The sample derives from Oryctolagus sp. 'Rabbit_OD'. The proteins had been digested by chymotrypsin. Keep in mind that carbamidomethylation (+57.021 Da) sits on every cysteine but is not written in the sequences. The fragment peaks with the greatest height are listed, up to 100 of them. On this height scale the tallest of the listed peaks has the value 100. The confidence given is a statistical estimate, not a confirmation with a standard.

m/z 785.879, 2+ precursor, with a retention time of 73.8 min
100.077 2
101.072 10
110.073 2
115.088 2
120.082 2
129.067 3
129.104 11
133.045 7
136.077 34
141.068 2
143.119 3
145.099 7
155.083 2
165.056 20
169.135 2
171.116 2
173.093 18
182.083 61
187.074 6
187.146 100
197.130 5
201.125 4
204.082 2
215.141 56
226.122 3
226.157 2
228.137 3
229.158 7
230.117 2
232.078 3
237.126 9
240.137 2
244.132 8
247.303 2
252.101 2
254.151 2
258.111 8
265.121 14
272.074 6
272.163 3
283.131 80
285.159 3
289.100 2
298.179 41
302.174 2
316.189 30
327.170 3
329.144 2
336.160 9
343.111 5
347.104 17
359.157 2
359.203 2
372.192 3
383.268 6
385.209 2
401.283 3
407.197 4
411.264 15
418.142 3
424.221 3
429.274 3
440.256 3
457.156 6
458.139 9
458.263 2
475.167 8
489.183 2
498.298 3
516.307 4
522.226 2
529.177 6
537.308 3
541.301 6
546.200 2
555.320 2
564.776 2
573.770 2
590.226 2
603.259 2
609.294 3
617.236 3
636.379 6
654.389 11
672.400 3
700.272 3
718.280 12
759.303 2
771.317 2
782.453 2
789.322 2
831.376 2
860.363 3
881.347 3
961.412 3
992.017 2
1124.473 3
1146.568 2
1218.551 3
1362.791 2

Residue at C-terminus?
Tyrosine [Y].

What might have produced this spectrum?
TLTISGVQCADAATY
Chance of being right: 0.99

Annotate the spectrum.
101.072  imm Q
133.045  imm C(cam)
136.077  imm Y
145.099  AT-CO internal
155.083  AT-H2O internal
173.093  AT internal
182.083  y1
187.074  AD internal
187.146  a2
197.130  b2-H2O
201.125  IS internal
204.082  CA-CO internal
215.141  b2
226.122  SGV-H2O internal
228.137  VQ internal
232.078  CA internal
244.132  SGV internal
258.111  ADA internal
265.121  y2-H2O
283.131  y2
285.159  GVQ internal
289.100  QC internal
298.179  b3-H2O
302.174  TIS internal
316.189  b3
336.160  y3-H2O
347.104  CAD internal
359.157  DAAT internal
372.192  SGVQ internal
401.283  a4
407.197  y4-H2O
411.264  b4-H2O
418.142  CADA internal
429.274  b4
475.167  QCAD internal
498.298  b5-H2O
516.307  b5
522.226  y5-H2O
555.320  b6-H2O
654.389  b7-H2O
672.400  b7
782.453  b8-H2O
881.347  y8-H2O
1124.473  y11-H2O

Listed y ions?
y1 and y2.

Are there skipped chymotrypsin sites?
Yes, 1: after L2.